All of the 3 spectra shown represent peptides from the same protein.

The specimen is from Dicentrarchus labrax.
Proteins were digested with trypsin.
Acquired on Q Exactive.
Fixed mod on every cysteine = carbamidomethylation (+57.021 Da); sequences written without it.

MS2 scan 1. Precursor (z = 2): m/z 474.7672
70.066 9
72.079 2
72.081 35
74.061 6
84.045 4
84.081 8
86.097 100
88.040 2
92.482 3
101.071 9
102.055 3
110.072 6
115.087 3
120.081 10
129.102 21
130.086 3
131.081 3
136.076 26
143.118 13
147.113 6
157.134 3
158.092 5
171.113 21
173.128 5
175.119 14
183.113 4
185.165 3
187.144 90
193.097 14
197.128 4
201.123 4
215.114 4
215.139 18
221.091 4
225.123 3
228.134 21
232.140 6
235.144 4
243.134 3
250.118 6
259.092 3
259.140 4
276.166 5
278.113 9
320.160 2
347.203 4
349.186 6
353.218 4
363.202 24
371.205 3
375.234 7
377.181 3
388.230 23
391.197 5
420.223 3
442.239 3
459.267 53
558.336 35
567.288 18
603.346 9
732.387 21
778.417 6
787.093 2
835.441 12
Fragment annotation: 175.119 -> y1 +R; 232.140 -> y2 +G; 388.230 -> y4 +GV; 459.267 -> y5 +A; 558.336 -> y6 +V; 778.417 -> y8 +GY; 835.441 -> y9 +G; 171.113 -> b2 +LG; 228.134 -> b3 +G; 391.197 -> b4 +Y; 158.092 -> y1-NH3; 215.114 -> y2-NH3; 371.205 -> y4-NH3; 442.239 -> y5-NH3; 143.118 -> a2; 363.202 -> a4; 193.097 -> internal GY-CO; 221.091 -> internal GY; 278.113 -> internal GGY; 320.160 -> internal GYV; 377.181 -> internal GGYV; 72.081 -> immonium V; 86.097 -> immonium L/I; 136.076 -> immonium Y
Potential peptides:
* LGGYVAGVGR 99%

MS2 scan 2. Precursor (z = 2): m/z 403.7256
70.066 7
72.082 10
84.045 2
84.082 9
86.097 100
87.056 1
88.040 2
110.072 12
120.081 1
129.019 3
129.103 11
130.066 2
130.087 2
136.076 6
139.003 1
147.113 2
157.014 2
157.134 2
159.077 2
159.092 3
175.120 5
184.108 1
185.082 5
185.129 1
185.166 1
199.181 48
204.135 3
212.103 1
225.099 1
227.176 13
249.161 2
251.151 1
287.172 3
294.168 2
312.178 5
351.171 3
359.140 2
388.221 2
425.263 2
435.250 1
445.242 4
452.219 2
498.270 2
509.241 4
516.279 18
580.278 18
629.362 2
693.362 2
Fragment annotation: 147.113 -> y1 +K; 204.135 -> y2 +G; 351.171 -> y3 +M(+15.99); 452.219 -> y4 +T; 509.241 -> y5 +G; 580.278 -> y6 +A; 693.362 -> y7 +L; 227.176 -> b2 +LL; 129.103 -> y1-H2O; 130.087 -> y1-NH3; 287.172 -> y3-CH4SO; 388.221 -> y4-CH4SO; 445.242 -> y5-CH4SO; 516.279 -> y6-CH4SO; 629.362 -> y7-CH4SO; 199.181 -> a2; 157.134 -> internal LA-CO; 159.077 -> internal GT; 185.129 -> internal LA; 84.082 -> immonium K-NH3; 86.097 -> immonium L/I
Potential peptides:
* LLAGTM(+15.99)GK 99%

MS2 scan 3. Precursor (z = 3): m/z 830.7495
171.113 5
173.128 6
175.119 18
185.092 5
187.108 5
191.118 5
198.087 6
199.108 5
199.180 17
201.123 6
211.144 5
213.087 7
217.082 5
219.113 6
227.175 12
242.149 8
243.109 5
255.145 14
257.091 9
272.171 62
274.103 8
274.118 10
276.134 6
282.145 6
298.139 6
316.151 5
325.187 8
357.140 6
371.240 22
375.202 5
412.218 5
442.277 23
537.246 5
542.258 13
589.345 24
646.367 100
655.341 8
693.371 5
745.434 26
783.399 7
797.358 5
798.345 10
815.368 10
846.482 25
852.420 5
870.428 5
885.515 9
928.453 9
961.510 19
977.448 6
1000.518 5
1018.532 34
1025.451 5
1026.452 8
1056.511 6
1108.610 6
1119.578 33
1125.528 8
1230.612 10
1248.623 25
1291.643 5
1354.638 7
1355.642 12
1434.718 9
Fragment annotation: 175.119 -> y1 +R; 272.171 -> y2 +P; 371.240 -> y3 +V; 442.277 -> y4 +A; 589.345 -> y5 +F; 646.367 -> y6 +G; 745.434 -> y7 +V; 846.482 -> y8 +T; 961.510 -> y9 +D; 1018.532 -> y10 +G; 1119.578 -> y11 +T; 1248.623 -> y12 +E; 1434.718 -> y14 +SV; 274.118 -> b2 +WS; 815.368 -> b7; 928.453 -> b8 +I; 1056.511 -> b9 +Q; 255.145 -> y2-NH3; 1000.518 -> y10-H2O; 1230.612 -> y12-H2O; 797.358 -> b7-H2O; 798.345 -> b7-NH3; 1125.528 -> b10-H2O; 1354.638 -> b12-NH3; 171.113 -> internal AV; 173.128 -> internal TV-CO; 185.092 -> internal SP; 187.108 -> internal SV; 191.118 -> internal FA-CO; 199.108 -> internal PT; 201.123 -> internal TV; 217.082 -> internal DT; 219.113 -> internal FA; 242.149 -> internal QI; 243.109 -> internal NQ; 274.103 -> internal TGD; 276.134 -> internal GFA; 298.139 -> internal SVE-H2O; 316.151 -> internal SVE; 375.202 -> internal VGFA; 542.258 -> internal PTTNQ; 655.341 -> internal PTTNQI
Potential peptides:
* WSPTTNQIQSVETGDTVGFAVPR 99%

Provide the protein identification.
Regucalcin (rgn, A0A8P4GAU6).

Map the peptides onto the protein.
WSPTTNQIQSVETGDTVGFAVPR (43-65), LGGYVAGVGR (67-76), LLAGTMGK (114-121).

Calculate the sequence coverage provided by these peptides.
They cover 41 of 272 residues (15%).